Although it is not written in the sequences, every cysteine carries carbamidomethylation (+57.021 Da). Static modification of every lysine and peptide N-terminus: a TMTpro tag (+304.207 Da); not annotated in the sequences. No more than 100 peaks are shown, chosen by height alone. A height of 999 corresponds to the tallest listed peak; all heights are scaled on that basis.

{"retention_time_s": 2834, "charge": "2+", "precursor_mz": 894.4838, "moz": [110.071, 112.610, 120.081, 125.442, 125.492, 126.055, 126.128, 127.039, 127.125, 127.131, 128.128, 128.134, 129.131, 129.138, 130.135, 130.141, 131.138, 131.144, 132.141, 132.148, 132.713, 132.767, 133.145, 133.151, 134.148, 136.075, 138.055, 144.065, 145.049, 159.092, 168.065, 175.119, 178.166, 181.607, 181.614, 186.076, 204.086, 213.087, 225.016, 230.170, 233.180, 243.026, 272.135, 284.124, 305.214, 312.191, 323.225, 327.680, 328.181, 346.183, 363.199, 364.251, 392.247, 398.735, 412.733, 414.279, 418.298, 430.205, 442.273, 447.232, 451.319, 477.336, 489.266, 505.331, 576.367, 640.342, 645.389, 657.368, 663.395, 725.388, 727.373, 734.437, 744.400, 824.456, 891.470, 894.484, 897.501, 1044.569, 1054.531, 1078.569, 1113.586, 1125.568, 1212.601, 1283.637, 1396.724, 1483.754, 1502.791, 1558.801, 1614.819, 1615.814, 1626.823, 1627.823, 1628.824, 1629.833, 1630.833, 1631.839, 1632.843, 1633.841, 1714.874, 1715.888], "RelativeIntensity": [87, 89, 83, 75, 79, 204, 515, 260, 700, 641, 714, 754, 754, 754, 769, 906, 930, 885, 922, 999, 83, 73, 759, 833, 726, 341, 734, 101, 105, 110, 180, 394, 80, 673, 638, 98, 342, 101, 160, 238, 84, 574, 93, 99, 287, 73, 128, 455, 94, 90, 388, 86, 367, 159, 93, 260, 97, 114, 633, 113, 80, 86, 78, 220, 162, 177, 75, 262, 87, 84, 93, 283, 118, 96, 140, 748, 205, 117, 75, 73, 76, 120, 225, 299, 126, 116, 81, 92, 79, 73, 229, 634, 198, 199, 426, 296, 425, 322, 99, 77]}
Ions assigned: [(175.119, "y(1)"), (346.183, "y(3)"), (447.232, "y(4)"), (657.368, "y(6)"), (744.400, "y(7)"), (891.470, "y(8)"), (1054.531, "y(9)"), (1125.568, "y(10)"), (1212.601, "y(11)"), (1283.637, "y(12)"), (1396.724, "y(13)"), (392.247, "b(1)"), (505.331, "b(2)"), (576.367, "b(3)"), (663.395, "b(4)"), (734.437, "b(5)"), (897.501, "b(6)"), (1044.569, "b(7)"), (272.135, "y(2)-NH3"), (430.205, "y(4)-NH3"), (640.342, "y(6)-NH3"), (727.373, "y(7)-NH3"), (645.389, "b(4)-H2O"), (1113.586, "b(8)-H2O"), (364.251, "a(1)"), (477.336, "a(2)"), (894.484, "precursor(2+)"), (312.191, "internal-PLT"), (120.081, "F immonium"), (136.075, "Y immonium"), (305.214, "cleaved tag"), (126.128, "reporter"), (127.125, "reporter"), (127.131, "reporter"), (128.128, "reporter"), (128.134, "reporter"), (129.131, "reporter"), (129.138, "reporter"), (130.135, "reporter"), (130.141, "reporter"), (131.138, "reporter"), (131.144, "reporter"), (132.141, "reporter"), (132.148, "reporter"), (133.145, "reporter"), (133.151, "reporter"), (134.148, "reporter")]
Possible sequences: {"SIASAYFSPLTGNR": 0.99}
Calculated monoisotopic mass: 1786.9538 Da
Mass error: -0.4 ppm
Cleavages seen: 11 of 13
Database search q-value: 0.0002
Source protein: WD repeat-containing protein 76 (WDR76, Q9H967)
Position in protein: 497-510
Observed mass: 1786.953 Da
Residues the ladder does not order: P9-L10, G12-N13

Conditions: Species sampled: Homo sapiens. Urea lysis, reduction and alkylation, chloroform-methanol precipitation, LysC/trypsin digestion, TMT labelling, basic pH reversed-phase fractionation (96 concatenated to 24, 12 analysed), LC-MS/MS on Orbitrap Eclipse. Sample conditions: material: Merkel cell carcinoma cells. Cleavage enzyme: trypsin. Recorded with HCD fragmentation (instrument: Orbitrap Eclipse).